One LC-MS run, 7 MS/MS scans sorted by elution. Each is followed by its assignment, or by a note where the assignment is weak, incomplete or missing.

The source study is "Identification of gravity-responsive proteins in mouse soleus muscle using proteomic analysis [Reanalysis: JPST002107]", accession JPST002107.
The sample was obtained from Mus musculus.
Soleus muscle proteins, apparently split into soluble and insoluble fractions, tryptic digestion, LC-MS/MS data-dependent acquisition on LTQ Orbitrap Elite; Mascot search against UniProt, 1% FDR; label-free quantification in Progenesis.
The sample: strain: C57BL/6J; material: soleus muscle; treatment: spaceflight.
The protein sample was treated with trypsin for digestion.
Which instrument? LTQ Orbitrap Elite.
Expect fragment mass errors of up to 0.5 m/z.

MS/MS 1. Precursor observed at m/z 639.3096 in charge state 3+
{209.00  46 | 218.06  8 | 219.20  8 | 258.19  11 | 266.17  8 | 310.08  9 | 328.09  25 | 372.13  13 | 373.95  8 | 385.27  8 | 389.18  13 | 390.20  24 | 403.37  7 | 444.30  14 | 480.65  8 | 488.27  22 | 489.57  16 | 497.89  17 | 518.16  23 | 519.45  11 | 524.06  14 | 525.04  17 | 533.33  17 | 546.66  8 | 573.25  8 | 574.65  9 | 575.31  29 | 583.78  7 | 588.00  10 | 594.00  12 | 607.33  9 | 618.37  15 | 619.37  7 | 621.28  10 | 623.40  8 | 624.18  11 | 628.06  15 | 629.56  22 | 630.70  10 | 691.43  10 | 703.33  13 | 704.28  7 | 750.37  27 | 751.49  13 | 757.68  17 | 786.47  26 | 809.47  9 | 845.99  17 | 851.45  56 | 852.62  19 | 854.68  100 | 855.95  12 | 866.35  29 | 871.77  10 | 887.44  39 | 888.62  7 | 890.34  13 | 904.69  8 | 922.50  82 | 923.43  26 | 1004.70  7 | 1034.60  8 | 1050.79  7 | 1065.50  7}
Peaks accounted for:
389.18,y3
488.27,y4
750.37,y6
851.45,y7
922.50,y8
607.33,y10^2
757.68,y13^2
854.68,y14^2
209.00,b2
403.37,b3
703.33,b6
866.35,b7
497.89,b8^2
1065.50,b9
533.33,b9^2
583.78,b10^2
618.37,y5-17
619.37,y5-17 iso1
704.28,b6 iso1
751.49,y6 iso1
852.62,y7 iso1
923.43,y8 iso1
Call: HAH(cam)GDQYKATDFVVDR, very low / (cam)-HAHGDQYKATDFVVDR, very low / HAHGD(cam)QYKATDFVVDR, very low / H(cam)AHGDQYKATDFVVDR, very low
The peaks do not settle the modification site.

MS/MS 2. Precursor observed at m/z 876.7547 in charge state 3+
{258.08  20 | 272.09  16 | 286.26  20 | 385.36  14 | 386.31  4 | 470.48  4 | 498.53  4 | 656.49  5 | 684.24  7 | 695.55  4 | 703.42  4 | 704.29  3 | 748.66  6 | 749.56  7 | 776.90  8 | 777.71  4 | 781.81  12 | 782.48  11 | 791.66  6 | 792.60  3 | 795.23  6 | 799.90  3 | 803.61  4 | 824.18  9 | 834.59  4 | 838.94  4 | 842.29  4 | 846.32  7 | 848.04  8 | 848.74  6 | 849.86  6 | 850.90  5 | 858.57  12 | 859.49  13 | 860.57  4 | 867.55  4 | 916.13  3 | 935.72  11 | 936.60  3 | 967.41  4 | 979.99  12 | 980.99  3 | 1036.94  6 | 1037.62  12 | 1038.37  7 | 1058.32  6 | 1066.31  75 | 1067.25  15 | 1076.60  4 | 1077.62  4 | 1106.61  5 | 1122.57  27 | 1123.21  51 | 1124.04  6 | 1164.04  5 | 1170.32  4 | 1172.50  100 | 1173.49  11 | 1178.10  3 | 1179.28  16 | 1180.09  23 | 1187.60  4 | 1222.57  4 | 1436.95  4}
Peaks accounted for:
272.09,y2
656.49,y6
1222.57,y10
684.24,y12^2
748.66,y13^2
776.90,y14^2
858.57,y15^2
979.99,y17^2
1037.62,y18^2
1066.31,y19^2
1122.57,y20^2
1172.50,y21^2
781.81,y21^3
286.26,b2
385.36,b3
498.53,b4
1076.60,b9
1058.32,b19^2
1179.28,b21^2
258.08,y4^2 or a2
386.31,b3 iso1
Call: WVVIGDENYGEGSSREH(cam)AALEPR, very low / WVVIGDENYGE(cam)GSSREHAALEPR, very low / WVVIGDENYGEGSSRE(cam)HAALEPR, very low
The peaks do not settle the modification site.

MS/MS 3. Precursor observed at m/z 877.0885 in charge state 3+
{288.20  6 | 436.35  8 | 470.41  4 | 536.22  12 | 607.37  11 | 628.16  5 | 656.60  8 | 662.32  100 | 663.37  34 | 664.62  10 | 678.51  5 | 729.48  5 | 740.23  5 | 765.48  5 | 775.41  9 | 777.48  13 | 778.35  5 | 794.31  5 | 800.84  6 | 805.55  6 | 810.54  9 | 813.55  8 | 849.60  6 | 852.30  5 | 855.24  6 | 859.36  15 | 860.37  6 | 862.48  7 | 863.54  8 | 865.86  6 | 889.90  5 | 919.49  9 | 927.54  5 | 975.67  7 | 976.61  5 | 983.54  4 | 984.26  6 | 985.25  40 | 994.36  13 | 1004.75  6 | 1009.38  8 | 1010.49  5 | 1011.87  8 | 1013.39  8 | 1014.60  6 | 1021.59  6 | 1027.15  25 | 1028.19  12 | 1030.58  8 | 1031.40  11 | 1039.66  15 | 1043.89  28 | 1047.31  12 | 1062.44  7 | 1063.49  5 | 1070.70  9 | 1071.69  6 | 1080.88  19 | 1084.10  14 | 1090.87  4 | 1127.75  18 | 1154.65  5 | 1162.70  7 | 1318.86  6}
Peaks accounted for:
436.35,y3
662.32,y5
777.48,y6
1070.70,y8
536.22,y8^2
794.31,y12^2
862.48,y13^2
983.54,y15^2
1027.15,y16^2
1162.70,y19^2
664.62,b7
1043.89,b10
1318.86,b12
1154.65,b20^2
288.20,b3-18
775.41,b8-18
663.37,y5 iso1
778.35,y6 iso1
1071.69,y8 iso1
Call: GTFASLSELHC(cam)DKLH(cam)VDPENFR, very low / GTFASLSELH(cam)C(cam)DKLHVDPENFR, very low / GTFASLSELHC(cam)DK(cam)LHVDPENFR, very low / GTFASLSELHC(cam)D(cam)KLHVDPENFR, very low
The peaks do not settle the modification site.

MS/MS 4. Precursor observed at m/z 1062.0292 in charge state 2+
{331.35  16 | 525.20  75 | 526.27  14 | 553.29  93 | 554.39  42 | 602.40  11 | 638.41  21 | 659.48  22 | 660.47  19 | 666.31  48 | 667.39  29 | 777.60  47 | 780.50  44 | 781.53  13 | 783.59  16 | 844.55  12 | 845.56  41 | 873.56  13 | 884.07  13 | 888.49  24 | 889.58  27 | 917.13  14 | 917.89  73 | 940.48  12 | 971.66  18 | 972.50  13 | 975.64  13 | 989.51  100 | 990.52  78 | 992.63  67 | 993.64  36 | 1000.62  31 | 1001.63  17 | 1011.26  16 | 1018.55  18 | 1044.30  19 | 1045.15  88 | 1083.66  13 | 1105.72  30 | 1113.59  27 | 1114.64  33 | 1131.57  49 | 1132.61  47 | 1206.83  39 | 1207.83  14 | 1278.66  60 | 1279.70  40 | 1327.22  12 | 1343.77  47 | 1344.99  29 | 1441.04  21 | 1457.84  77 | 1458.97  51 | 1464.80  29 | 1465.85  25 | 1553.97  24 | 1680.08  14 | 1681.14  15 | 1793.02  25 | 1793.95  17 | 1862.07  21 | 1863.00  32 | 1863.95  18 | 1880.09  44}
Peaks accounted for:
331.35,y3
659.48,y6
845.56,y7
992.63,y8
1105.72,y9
1206.83,y10
1343.77,y11
1457.84,y12
553.29,b6
666.31,b7
780.50,b8
1018.55,b10
1131.57,b11
1278.66,b12
1464.80,b13
783.59,b14^2
1793.02,b16
1880.09,b17
975.64,y8-17
1553.97,y13-17
1862.07,y17-17
1000.62,b10-18
1113.59,b11-18
1114.64,b11-17
638.41,a7
940.48,b17^2 or y17^2
554.39,b6 iso1
781.53,b8 iso1
993.64,y8 iso1
1001.63,b10-18 iso1
1207.83,y10 iso1
1279.70,b12 iso1
1458.97,y12 iso1
1465.85,b13 iso1
1793.95,b16 iso1
Call: FN(-nh3)GGGHINHTIFWTNLSPK, low

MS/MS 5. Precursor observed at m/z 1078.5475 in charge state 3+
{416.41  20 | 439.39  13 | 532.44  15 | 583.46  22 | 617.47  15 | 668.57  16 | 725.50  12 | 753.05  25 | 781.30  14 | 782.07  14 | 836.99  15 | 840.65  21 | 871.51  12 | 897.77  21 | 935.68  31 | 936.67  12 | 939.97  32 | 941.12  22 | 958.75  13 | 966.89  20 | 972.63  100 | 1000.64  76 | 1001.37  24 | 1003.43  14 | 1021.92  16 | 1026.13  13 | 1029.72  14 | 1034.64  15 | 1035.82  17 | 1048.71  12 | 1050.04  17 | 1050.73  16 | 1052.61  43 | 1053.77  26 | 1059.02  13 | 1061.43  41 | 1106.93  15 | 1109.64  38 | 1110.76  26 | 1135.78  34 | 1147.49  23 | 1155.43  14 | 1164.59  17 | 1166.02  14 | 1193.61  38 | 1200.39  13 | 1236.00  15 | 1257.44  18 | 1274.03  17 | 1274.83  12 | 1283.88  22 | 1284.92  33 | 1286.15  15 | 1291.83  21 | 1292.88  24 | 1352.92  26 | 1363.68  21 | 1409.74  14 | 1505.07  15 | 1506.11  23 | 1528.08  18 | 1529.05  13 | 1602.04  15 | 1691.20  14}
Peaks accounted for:
416.41,y3
668.57,y5
840.65,y7
1052.61,y9
583.46,y10^2
1505.07,y13
753.05,y13^2
1000.64,y17^2
1106.93,y19^2
1283.88,b23^2
1409.74,b25^2
1034.64,y9-18
1053.77,y9 iso1
Call: YASIC(cam)QQNGIVPIVE(cam)PEILPDGDHDLKR, very low / YASIC(cam)QQNGIVPIVEPE(cam)ILPDGDHDLKR, very low / YASIC(cam)QQNGIVPIVEPEILPDGDH(cam)DLKR, very low
The peaks do not settle the modification site.

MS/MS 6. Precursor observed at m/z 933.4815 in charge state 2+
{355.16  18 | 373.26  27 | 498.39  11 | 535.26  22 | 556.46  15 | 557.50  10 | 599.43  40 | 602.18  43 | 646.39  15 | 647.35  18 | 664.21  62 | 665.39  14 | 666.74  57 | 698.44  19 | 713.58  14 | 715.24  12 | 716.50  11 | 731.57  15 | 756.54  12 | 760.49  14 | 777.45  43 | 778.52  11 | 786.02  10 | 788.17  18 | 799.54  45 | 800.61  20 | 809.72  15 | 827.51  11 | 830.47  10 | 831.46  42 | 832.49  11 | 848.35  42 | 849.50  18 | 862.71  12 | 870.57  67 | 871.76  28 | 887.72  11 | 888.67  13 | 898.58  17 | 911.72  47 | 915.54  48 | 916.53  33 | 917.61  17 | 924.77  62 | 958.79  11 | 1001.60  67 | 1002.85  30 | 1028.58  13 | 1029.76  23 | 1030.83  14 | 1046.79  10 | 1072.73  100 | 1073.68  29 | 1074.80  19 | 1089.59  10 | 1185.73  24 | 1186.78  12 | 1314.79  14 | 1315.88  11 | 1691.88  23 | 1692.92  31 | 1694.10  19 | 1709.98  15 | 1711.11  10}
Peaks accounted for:
715.24,y6
887.72,y8
1089.59,y10
602.18,y11^2
666.74,y12^2
788.17,y14^2
535.26,b4
664.21,b5
777.45,b6
848.35,b7
1691.88,b15
498.39,y4-17
599.43,y5-17
698.44,y6-17
799.54,y7-17
1185.73,y11-17
1314.79,y12-17
646.39,b5-18
647.35,b5-17
760.49,b6-17
830.47,b7-18
831.46,y15^2 or b7-17
924.77,p-18^2
665.39,b5 iso1
778.52,b6 iso1
800.61,y7-17 iso1
849.50,b7 iso1
1186.78,y11-17 iso1
1315.88,y12-17 iso1
1692.92,b15 iso1
Call: (cam)-FSNEEIAMATVTALRR, moderate

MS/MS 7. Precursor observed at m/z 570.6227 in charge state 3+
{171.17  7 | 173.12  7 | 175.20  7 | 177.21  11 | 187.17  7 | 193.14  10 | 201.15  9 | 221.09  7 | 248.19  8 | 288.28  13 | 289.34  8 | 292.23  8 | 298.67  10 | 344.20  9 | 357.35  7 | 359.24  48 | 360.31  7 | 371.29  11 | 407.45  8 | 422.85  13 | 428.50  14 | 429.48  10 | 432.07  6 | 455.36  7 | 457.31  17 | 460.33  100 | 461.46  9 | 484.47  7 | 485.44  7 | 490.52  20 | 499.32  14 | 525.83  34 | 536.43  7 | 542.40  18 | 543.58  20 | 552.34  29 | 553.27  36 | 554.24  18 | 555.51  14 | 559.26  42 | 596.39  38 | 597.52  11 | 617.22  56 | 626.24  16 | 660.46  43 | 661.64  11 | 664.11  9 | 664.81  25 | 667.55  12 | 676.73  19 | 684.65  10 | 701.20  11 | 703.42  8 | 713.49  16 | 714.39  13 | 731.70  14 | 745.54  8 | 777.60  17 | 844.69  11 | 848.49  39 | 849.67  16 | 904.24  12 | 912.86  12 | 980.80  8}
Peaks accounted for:
175.20,y1
288.28,y2
359.24,y3
460.33,y4
559.26,y5
660.46,y6
432.07,y8^2
292.23,b2
664.11,b5
848.49,b7
490.52,b8^2
525.83,b9^2
676.73,b12^2
542.40,y5-17
357.35,y7-18^2
667.55,b12-18^2
177.21,a1
360.31,y3 iso1
461.46,y4 iso1
661.64,y6 iso1
849.67,b7 iso1
Call: (cam)-FSNEEIAMATVTALR, low / FSNEE(cam)IAMATVTALR, very low / FSNE(cam)EIAMATVTALR, very low
The peaks do not settle the modification site.